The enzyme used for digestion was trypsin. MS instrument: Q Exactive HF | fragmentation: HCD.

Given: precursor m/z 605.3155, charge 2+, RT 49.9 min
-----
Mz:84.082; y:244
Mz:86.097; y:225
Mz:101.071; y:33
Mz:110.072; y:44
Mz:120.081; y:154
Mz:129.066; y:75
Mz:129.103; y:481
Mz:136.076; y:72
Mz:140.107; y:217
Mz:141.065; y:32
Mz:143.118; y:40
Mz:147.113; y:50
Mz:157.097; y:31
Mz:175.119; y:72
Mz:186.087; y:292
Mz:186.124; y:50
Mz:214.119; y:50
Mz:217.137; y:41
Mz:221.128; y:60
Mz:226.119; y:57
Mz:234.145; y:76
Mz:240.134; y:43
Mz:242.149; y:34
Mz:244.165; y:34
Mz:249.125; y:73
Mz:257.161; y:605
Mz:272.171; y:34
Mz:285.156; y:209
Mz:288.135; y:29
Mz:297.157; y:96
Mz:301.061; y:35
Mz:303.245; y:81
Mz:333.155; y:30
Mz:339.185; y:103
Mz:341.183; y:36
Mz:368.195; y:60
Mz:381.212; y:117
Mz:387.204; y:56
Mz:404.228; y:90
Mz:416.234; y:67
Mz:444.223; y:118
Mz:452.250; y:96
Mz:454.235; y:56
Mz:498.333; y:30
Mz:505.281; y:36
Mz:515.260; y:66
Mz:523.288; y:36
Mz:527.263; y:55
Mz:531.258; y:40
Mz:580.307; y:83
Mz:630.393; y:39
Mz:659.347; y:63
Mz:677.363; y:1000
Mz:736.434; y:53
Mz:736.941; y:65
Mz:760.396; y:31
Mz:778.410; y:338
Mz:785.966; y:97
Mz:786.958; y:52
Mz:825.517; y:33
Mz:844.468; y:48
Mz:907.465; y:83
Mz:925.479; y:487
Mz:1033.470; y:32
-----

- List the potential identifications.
  AGGVFTPGAAFSK (very strong, 99%)

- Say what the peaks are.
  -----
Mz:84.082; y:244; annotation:immonium K-NH3
Mz:86.097; y:225; annotation:unknown
Mz:101.071; y:33; annotation:a2
Mz:110.072; y:44; annotation:unknown
Mz:120.081; y:154; annotation:immonium F
Mz:129.066; y:75; annotation:b2
Mz:129.103; y:481; annotation:y1-H2O
Mz:136.076; y:72; annotation:unknown
Mz:140.107; y:217; annotation:unknown
Mz:141.065; y:32; annotation:unknown
Mz:143.118; y:40; annotation:unknown
Mz:147.113; y:50; annotation:y1
Mz:157.097; y:31; annotation:int(GV)
Mz:175.119; y:72; annotation:unknown
Mz:186.087; y:292; annotation:b3
Mz:186.124; y:50; annotation:unknown
Mz:214.119; y:50; annotation:int(GGV)
Mz:217.137; y:41; annotation:unknown
Mz:221.128; y:60; annotation:int(FT-CO)
Mz:226.119; y:57; annotation:int(PGA)
Mz:234.145; y:76; annotation:y2
Mz:240.134; y:43; annotation:unknown
Mz:242.149; y:34; annotation:unknown
Mz:244.165; y:34; annotation:unknown
Mz:249.125; y:73; annotation:int(FT)
Mz:257.161; y:605; annotation:a4
Mz:272.171; y:34; annotation:unknown
Mz:285.156; y:209; annotation:b4
Mz:288.135; y:29; annotation:unknown
Mz:297.157; y:96; annotation:int(PGAA)
Mz:301.061; y:35; annotation:unknown
Mz:303.245; y:81; annotation:unknown
Mz:333.155; y:30; annotation:unknown
Mz:339.185; y:103; annotation:y7^2
Mz:341.183; y:36; annotation:unknown
Mz:368.195; y:60; annotation:unknown
Mz:381.212; y:117; annotation:y3
Mz:387.204; y:56; annotation:unknown
Mz:404.228; y:90; annotation:unknown
Mz:416.234; y:67; annotation:unknown
Mz:444.223; y:118; annotation:int(PGAAF)
Mz:452.250; y:96; annotation:y4
Mz:454.235; y:56; annotation:y9-H2O^2
Mz:498.333; y:30; annotation:unknown
Mz:505.281; y:36; annotation:y5-H2O
Mz:515.260; y:66; annotation:b6-H2O
Mz:523.288; y:36; annotation:y5
Mz:527.263; y:55; annotation:unknown
Mz:531.258; y:40; annotation:int(PGAAFS)
Mz:580.307; y:83; annotation:y6
Mz:630.393; y:39; annotation:unknown
Mz:659.347; y:63; annotation:y7-H2O
Mz:677.363; y:1000; annotation:y7
Mz:736.434; y:53; annotation:unknown
Mz:736.941; y:65; annotation:unknown
Mz:760.396; y:31; annotation:y8-H2O
Mz:778.410; y:338; annotation:y8
Mz:785.966; y:97; annotation:unknown
Mz:786.958; y:52; annotation:unknown
Mz:825.517; y:33; annotation:unknown
Mz:844.468; y:48; annotation:unknown
Mz:907.465; y:83; annotation:y9-H2O
Mz:925.479; y:487; annotation:y9
Mz:1033.470; y:32; annotation:unknown
-----